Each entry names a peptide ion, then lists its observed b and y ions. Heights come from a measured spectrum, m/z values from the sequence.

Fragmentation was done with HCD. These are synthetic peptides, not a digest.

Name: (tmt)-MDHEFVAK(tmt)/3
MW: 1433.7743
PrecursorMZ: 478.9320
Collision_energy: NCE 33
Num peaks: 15
307.152 59 b3 2+
361.211 2 b1
371.673 100 b4 2+
376.276 27 y1
445.207 33 b5 2+
447.313 94 y2
476.238 39 b2
480.279 1 y6 2+
494.742 2 b6 2+
546.381 49 y3
613.297 34 b3
693.450 27 y4
742.339 15 b4
822.492 3 y5
889.408 2 b5

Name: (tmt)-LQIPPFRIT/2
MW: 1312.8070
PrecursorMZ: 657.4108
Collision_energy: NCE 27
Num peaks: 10
233.150 4 y2
343.254 30 b1
471.313 33 b2
541.340 62 b7 2+
584.397 98 b3
597.882 57 b8 2+
730.425 100 y6
843.509 19 y7
925.571 8 b6
971.567 37 y8

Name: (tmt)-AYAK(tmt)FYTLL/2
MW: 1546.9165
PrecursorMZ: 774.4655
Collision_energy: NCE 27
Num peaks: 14
245.186 2 y2
301.207 11 b1
346.234 1 y3
446.786 8 b4 2+
464.271 4 b2
520.321 15 b5 2+
535.308 4 b3
601.852 36 b6 2+
652.376 63 b7 2+
708.918 100 b8 2+
1013.623 3 y6
1039.634 2 b5
1084.660 3 y7
1247.724 5 y8

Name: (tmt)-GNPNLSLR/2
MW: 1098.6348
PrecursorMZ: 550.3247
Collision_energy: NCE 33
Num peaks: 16
175.119 100 y1
287.192 17 b1
288.203 9 y2
350.211 1 y6 2+
375.235 6 y3
401.235 58 b2
407.233 6 y7 2+
488.319 4 y4
498.287 3 b3
602.362 2 y5
612.330 37 b4
699.415 23 y6
725.414 20 b5
812.446 27 b6
813.458 21 y7
925.530 13 b7

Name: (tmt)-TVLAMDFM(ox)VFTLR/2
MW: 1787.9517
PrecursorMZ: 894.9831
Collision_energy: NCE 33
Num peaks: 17
175.119 79 y1
288.203 21 y2
331.218 100 b1
389.251 8 y3
430.286 100 b2
536.319 13 y4
543.370 100 b3
614.407 78 b4
635.388 9 y5
745.448 12 b5
860.475 86 b6
929.491 18 y7
1007.543 16 b7
1175.559 15 y9
1246.596 16 y10
1253.647 15 b9
1359.680 19 y11

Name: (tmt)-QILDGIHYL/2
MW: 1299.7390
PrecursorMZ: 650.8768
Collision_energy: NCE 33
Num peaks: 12
295.165 10 y2
358.229 5 b1
432.224 23 y3
471.313 6 b2
503.798 100 b7 2+
584.397 4 b3
585.329 21 b8 2+
602.330 7 y5
699.424 23 b4
756.445 31 b5
869.529 77 b6
1006.588 4 b7

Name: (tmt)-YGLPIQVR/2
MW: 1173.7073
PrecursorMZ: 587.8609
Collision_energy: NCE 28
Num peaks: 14
175.119 60 y1
258.169 2 y4 2+
274.187 6 y2
393.234 26 b1
402.246 3 y3
450.255 24 b2
563.339 100 b3
612.383 41 y5
660.392 6 b4
725.467 6 y6
773.476 48 b5
782.488 48 y7
901.534 45 b6
1000.603 24 b7

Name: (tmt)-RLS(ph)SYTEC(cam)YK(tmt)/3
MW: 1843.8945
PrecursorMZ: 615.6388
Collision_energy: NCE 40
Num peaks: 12
193.639 34 b1 2+
250.181 3 b2 2+
333.681 4 b3 2+
350.189 3 y3 2+
376.276 100 y1
386.271 18 b1
499.355 3 b2
539.339 59 y2
699.370 49 y3
828.412 26 y4
929.460 15 y5
1179.555 3 y7

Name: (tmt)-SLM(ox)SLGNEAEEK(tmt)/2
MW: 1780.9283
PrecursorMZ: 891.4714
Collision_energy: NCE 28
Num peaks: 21
317.202 53 b1
376.276 100 y1
430.286 57 b2
505.318 69 y2
577.322 35 b3
634.361 23 y3
664.354 21 b4
705.398 49 y4
733.374 3 y11 2+
777.438 34 b5
834.441 26 y5
948.484 21 y6
1005.505 52 y7
1077.545 13 b8
1118.589 15 y8
1148.582 5 b9
1205.621 22 y9
1277.625 9 b10
1352.656 5 y10
1406.667 9 b11
1465.741 2 y11